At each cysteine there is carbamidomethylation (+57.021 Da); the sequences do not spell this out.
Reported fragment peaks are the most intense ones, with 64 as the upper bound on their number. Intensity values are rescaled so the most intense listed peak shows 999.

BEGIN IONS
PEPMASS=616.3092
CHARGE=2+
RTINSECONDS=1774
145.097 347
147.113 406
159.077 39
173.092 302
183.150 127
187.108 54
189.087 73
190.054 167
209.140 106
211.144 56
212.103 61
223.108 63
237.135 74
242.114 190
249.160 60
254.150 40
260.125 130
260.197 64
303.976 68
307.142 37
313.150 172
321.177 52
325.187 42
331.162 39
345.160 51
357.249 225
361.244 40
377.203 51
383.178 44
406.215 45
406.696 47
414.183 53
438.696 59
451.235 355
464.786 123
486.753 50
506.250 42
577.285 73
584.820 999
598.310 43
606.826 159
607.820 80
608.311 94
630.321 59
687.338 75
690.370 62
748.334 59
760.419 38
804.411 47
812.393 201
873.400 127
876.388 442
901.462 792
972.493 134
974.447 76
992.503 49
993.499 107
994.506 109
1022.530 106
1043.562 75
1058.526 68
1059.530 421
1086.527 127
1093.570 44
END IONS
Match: TASAPNLAETEK (prob. 99%)
Elemental formula: C51H86N14O21; Explained intensity: 44%; Bonds covered: 9 of 11; Organism: Bos taurus; Observed mass: 1230.604 Da
Ions assigned: [(901.462, "y8"), (1059.530, "y10"), (147.113, "y1"), (451.235, "y8^2"), (145.097, "a2"), (173.092, "b2"), (242.114, "b3-H2O"), (313.150, "b4-H2O"), (972.493, "y9"), (260.125, "b3"), (577.285, "y5"), (690.370, "y6"), (212.103, "internal PN"), (377.203, "y3"), (486.753, "y9^2"), (804.411, "y7"), (325.187, "internal PNL"), (506.250, "y4"), (159.077, "internal AS"), (331.162, "b4")]

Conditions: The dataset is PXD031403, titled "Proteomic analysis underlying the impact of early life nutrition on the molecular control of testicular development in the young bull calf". The sample analysed here came from Bos taurus. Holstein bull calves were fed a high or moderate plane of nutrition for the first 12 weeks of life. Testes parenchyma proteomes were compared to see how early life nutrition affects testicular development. The sample: material: testes parenchyma. The protease used was trypsin. These are HCD spectra acquired on Q Exactive.